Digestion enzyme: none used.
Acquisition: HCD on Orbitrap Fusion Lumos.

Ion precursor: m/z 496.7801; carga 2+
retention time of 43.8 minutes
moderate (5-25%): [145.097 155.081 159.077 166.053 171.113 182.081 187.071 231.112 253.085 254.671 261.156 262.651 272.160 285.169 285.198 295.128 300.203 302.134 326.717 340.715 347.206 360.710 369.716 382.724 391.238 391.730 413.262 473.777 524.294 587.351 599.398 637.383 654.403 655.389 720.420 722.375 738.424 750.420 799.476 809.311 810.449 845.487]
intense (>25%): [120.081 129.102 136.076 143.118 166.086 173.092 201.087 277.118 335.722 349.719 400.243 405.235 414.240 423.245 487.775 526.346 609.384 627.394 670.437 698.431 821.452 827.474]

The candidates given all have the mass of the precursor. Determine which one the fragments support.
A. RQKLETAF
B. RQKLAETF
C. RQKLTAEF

Final answer: C, RQKLTAEF. Totals of matched b and y ions: 7 for A, 6 for B and 10 for C.

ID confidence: 99%
Marked peaks: y2-H2O at 277.118, b6 at 698.431, b7++ at 414.240, b7 at 827.474, y1 at 166.086, b4 at 526.346, b7-H2O++ at 405.235, int. TA at 173.092, b5 at 627.394, imm. F at 120.081, int. AE at 201.087, a6 at 670.437, prec-H2O++ at 487.775, b6++ at 349.719, b5-H2O at 609.384, b3 at 413.262, b4-H2O++ at 254.671, a7 at 799.476, int. TA-H2O at 155.081, b6-H2O++ at 340.715, b7-NH3 at 810.449, int. TA-CO at 145.097, y2 at 295.128, int. TAE at 302.134, b2 at 285.169, a5 at 599.398